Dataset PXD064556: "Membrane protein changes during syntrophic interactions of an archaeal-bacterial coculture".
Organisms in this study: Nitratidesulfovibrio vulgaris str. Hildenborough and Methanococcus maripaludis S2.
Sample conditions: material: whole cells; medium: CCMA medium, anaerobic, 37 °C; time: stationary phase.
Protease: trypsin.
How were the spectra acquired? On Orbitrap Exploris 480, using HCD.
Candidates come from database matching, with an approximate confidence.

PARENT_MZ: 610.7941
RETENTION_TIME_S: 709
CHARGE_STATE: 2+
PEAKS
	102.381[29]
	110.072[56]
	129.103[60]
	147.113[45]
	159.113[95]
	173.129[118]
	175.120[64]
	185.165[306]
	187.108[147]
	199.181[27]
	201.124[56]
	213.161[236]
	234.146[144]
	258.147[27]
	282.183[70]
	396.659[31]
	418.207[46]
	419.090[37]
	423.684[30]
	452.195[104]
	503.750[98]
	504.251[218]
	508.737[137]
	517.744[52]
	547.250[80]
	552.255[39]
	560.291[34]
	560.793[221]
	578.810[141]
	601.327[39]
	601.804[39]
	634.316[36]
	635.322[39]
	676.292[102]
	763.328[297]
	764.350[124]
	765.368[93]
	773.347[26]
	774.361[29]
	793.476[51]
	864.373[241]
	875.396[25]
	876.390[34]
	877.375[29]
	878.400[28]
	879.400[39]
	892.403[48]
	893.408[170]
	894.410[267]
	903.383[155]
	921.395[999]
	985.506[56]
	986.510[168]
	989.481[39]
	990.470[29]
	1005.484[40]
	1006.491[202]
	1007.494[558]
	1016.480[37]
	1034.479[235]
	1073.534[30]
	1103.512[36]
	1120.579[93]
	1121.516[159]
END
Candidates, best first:
  VSIGTSEENER: 0.99
Calculated mass: 1219.5681 Da; Precursor mass error: +4.6 ppm; Bonds covered: 9 of 10; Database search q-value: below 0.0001; Protein: Histidinol-phosphate aminotransferase (hisC, P61003)
Marked peaks: 159.113 is a2, 173.129 is internal SI-CO, 175.120 is y1, 187.108 is b2, 201.124 is internal SI, 258.147 is internal SIG, 282.183 is b3-H2O, 418.207 is y3, 423.684 is y7-H2O++, 452.195 is y8-H2O++, 508.737 is y9-H2O++, 517.744 is y9++, 547.250 is y4, 552.255 is y10-H2O++, 676.292 is y5, 763.328 is y6, 864.373 is y7, 903.383 is y8-H2O, 921.395 is y8, 1034.479 is y9, 1121.516 is y10